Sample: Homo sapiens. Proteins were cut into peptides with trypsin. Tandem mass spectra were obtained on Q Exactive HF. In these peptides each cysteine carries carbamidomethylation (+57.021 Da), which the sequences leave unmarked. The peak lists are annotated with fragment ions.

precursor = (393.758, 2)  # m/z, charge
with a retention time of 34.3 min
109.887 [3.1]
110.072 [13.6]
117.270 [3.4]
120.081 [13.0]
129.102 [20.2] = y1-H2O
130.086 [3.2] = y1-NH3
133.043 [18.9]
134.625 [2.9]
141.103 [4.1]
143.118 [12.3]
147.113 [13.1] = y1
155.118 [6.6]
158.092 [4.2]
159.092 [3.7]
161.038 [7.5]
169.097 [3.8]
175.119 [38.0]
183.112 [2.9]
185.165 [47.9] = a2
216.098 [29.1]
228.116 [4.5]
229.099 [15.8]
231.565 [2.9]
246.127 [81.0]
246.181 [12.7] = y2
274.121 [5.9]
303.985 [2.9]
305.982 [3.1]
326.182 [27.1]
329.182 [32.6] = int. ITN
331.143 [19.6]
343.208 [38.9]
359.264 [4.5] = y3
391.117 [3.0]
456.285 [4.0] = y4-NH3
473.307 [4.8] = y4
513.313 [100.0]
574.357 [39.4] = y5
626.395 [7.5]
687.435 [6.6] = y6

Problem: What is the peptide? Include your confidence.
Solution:
  VITNLVK | 0.99
Likely interfering peptide: CLGIPAR (2+, m/z 393.72): y1 175.119, b2 274.121, b3 331.143, y3 343.208, y5 513.313, y6 626.395